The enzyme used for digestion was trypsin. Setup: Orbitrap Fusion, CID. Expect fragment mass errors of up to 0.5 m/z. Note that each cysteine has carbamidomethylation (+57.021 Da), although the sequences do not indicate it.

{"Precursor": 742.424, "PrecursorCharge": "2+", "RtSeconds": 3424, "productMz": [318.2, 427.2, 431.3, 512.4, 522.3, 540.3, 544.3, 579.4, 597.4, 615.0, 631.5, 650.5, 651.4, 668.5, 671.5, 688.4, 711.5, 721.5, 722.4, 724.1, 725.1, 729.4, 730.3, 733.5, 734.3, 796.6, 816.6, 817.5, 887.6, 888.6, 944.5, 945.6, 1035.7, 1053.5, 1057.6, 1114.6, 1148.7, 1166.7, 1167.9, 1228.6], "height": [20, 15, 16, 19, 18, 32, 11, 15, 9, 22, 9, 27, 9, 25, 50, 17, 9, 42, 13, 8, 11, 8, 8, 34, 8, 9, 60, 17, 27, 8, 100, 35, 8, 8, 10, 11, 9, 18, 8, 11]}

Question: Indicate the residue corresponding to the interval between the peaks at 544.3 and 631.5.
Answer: gap=87.2; residue=serine (S); residue mass=87.0

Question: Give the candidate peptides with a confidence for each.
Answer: AALGGGLGAAGGSLLGNK - 95%; alternatively AAIGGGLGAAGGSLLGNK - 5%

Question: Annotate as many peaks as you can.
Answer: 318.2 [y3] | 427.2 [b6] | 431.3 [y4] | 512.4 [a7] | 522.3 [b7-H2O] | 540.3 [b7] | 544.3 [y5] | 579.4 [b8-H2O] | 597.4 [b8] | 615.0 [y15++] | 631.5 [y6] | 650.5 [b9-H2O] | 651.4 [b9-H2O 13C] | 668.5 [b9] | 671.5 [y16++] | 688.4 [y7] | 721.5 [b10-H2O] | 722.4 [b10-H2O 13C] | 733.5 [p-H2O++] | 796.6 [b11] | 816.6 [y9] | 817.5 [y9 13C] | 887.6 [y10] | 888.6 [y10 13C] | 944.5 [y11] | 945.6 [y11 13C] | 1035.7 [b14-H2O] | 1053.5 [b14] | 1057.6 [y12] | 1114.6 [y13] | 1148.7 [b15-H2O] | 1166.7 [b15] | 1167.9 [b15 13C] | 1228.6 [y15]

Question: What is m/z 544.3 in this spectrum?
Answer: It is y5 at m/z 544.3: the last 5 residues (LLGNK), charge 1+.

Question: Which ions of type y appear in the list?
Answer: y3, y4, y5, y6, y7, y9, y10, y11, y12, y13, y15 and y16.

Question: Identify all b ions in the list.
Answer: b6, b7, b8, b9, b11, b14 and b15.

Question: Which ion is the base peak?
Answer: The annotation at m/z 944.5 is y11, which stands for the last 11 residues (GAAGGSLLGNK), charge 1+.